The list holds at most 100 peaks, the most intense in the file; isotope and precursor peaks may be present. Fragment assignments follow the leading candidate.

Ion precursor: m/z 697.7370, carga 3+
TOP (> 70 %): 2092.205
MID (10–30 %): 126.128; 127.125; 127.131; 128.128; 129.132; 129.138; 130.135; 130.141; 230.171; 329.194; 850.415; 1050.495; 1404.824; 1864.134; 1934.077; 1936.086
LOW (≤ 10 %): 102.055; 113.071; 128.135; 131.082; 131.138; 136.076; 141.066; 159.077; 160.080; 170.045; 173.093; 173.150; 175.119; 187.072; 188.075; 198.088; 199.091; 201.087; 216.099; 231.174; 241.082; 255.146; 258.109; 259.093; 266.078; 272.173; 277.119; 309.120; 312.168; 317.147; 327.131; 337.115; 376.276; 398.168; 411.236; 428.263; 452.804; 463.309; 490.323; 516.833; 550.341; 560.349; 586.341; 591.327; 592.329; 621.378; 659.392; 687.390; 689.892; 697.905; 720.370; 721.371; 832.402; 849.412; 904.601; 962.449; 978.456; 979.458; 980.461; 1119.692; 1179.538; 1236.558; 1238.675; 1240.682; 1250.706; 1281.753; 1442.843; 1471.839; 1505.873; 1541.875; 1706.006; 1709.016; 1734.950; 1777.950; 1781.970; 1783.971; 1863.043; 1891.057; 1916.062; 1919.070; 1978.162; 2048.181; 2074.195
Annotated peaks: y1 +K(+229.16) at 376.276 | y2 +S at 463.309 | y3 +S at 550.341 | y4 +A at 621.378 | y10 at 1404.824 | y11 +T at 1505.873 | y13 +DK(+229.16) at 1978.162 | b3 +(+42.01)-ADK(+229.16) at 586.341 | b4 +T at 687.390 | b11 at 1541.875 | a2 at 201.087 | a4 at 659.392 | cleaved tag at 230.171 | reporter ion at 126.128 | reporter ion at 127.125 | reporter ion at 127.131 | reporter ion at 128.128 | reporter ion at 128.135 | reporter ion at 129.132 | reporter ion at 129.138 | reporter ion at 130.135 | reporter ion at 130.141 | reporter ion at 131.138 | cleaved tag iso1 at 231.174
Hits:
#1 (+42.01)-ADK(+229.16)TPGGSQK(+229.16)ASSK(+229.16) (prob. 90%)
PTMs: acetylation on the N-terminus, a TMT 6/10/11-plex tag on K3, a TMT 6/10/11-plex tag on K10 and a TMT 6/10/11-plex tag on K14
Molecular formula: C81[13C]12H158N21[15N]3O29
Theoretical neutral mass: 2090.1940 Da
Share of listed intensity explained: 36%
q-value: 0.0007
Species: Homo sapiens

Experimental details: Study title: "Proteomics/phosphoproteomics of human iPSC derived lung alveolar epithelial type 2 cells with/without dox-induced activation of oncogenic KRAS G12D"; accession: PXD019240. Sample origin: Homo sapiens. Sample conditions: strain: iPSC line with NKX2-1 GFP and SFTPC tdTomato reporters; material: iPSC-derived alveolar epithelial type 2 cells; genotype: doxycycline-inducible KRAS G12D in AAVS1; extract: whole proteome; tmt mix: doxycycline vs vehicle. The proteins had been digested by trypsin. MS/MS acquired on Q Exactive HF-X. Fragment peaks have been charge-reduced to 1+ wherever their charge could be determined.